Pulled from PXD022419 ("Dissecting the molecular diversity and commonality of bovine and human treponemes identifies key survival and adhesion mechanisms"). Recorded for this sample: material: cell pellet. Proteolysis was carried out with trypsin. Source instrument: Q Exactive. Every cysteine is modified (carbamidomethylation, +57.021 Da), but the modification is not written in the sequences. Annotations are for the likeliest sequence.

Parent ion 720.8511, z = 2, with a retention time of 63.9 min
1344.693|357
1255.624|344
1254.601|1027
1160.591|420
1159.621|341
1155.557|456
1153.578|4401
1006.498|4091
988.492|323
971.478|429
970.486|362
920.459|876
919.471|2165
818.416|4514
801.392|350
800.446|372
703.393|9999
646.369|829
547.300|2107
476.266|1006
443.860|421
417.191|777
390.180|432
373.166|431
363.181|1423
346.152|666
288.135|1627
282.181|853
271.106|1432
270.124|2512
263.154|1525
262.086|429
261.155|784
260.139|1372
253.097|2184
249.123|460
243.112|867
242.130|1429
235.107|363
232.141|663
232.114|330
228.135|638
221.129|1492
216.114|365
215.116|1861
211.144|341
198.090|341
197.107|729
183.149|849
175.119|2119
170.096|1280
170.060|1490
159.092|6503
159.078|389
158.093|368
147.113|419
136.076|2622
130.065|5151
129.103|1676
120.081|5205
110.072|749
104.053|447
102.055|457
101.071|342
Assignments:
* 175.119 = y1
* 232.141 = y2
* 363.181 = y3
* 476.266 = y4
* 547.300 = y5
* 646.369 = y6
* 703.393 = y7
* 818.416 = y8
* 919.471 = y9
* 1006.498 = y10
* 1153.578 = y11
* 1254.601 = y12
* 288.135 = b2
* 158.093 = y1-NH3
* 215.116 = y2-NH3
* 346.152 = y3-NH3
* 801.392 = y8-NH3
* 988.492 = y10-H2O
* 270.124 = b2-H2O
* 417.191 = b3-H2O
* 260.139 = a2
* 221.129 = internal TF-CO
* 228.135 = internal GVA
* 235.107 = internal FS
* 249.123 = internal TF
* 104.053 = imm M
* 120.081 = imm F
* 159.092 = imm W
ID: WTFSTN(deam)GVAIMGR
Match confidence: 0.99
Molecular formula: C64H97N17O19S
Precursor mass error: +0.6 ppm
Intensity explained: 65%
Bond coverage: 12 of 12
From protein: Putative peptidase (ygeY, A0A0B7GUD4)
Neutral mass: 1439.688 Da